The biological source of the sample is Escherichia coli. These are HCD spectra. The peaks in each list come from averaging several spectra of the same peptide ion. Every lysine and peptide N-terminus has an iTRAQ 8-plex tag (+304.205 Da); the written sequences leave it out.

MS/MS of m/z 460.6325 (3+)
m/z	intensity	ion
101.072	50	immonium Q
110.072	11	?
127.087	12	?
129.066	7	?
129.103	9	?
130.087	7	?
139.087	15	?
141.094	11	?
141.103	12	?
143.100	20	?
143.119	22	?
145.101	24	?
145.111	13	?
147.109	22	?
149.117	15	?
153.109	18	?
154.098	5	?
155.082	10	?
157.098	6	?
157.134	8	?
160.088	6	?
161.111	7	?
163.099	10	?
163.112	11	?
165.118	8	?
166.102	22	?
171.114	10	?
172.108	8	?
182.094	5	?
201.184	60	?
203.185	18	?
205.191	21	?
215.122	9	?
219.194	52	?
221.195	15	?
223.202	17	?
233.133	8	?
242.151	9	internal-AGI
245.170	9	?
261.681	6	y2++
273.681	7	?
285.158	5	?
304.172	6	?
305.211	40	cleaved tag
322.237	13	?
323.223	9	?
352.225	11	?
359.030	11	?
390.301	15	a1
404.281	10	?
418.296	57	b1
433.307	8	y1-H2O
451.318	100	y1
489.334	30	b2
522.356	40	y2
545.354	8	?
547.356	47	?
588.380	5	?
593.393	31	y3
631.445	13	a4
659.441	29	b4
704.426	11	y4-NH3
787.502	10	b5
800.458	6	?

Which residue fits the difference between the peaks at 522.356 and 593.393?
Gap 71.037: alanine (A), residue mass 71.037.

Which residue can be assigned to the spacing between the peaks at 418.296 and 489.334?
Gap 71.038: alanine (A), residue mass 71.037.

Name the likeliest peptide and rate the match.
IAGIQAAK
Conf.: 99%
Lower-ranked matches: none in contention

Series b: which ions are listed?
b1, b2, b4 and b5.

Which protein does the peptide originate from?
Cyclic pyranopterin monophosphate synthase (moaC, P0A738), residues 60 to 67.

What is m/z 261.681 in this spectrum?
At m/z 261.681: y2++, corresponding to the last 2 residues (AK), charge 2+.

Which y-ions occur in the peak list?
y1, y2 and y3.